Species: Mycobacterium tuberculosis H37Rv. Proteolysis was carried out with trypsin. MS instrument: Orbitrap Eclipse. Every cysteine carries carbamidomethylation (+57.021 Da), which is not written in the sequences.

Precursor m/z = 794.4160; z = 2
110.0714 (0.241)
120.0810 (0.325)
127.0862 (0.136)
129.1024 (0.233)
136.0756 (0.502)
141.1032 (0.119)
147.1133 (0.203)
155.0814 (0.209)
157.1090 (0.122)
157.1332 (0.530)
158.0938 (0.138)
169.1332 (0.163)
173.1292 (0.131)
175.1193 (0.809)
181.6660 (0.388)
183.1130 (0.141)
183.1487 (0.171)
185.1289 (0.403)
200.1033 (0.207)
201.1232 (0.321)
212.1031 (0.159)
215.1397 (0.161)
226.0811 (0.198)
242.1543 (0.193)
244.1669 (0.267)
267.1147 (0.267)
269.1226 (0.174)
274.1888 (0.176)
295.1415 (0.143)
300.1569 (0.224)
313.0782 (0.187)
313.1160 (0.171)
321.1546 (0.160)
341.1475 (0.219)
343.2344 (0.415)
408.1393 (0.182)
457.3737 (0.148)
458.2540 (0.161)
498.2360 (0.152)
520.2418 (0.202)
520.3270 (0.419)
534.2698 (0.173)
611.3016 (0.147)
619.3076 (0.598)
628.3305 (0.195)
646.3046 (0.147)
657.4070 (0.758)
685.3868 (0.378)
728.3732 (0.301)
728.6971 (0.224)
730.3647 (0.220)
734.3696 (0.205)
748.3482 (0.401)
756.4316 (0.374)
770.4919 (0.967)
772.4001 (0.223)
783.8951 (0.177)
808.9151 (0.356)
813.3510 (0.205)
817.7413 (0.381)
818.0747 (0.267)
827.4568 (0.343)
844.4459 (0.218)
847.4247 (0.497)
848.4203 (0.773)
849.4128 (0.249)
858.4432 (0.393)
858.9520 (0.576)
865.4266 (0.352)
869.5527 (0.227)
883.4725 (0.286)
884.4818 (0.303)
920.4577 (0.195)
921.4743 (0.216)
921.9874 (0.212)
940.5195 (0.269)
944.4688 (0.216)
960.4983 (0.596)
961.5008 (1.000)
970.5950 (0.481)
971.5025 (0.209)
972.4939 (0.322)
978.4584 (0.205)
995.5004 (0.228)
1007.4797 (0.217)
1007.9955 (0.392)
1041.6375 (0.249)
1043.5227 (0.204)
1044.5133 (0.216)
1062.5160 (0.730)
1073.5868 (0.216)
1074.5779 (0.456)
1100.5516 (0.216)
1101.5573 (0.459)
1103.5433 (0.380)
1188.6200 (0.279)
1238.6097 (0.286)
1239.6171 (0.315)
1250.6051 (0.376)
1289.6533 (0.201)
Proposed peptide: LADTNLLVEVTEDR (very strong, 99%)
Modified residues: none | Chemical formula: C67H114N18O26 | Monoisotopic mass: 1586.8152 Da | Precursor error: +1.4 ppm | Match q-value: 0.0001 | Source protein: Urease subunit alpha (ureC, P9WFF1) | Protein positions: 23-36
Ions assigned: 157.11 y1-H2O, 157.13 a2, 158.09 y1-NH3, 175.12 y1, 185.13 b2, 300.16 b3, 520.24 y4, 611.30 b6-NH3, 619.31 y5, 628.33 b6, 748.35 y6, 847.42 y7, 960.50 y8, 1073.59 y9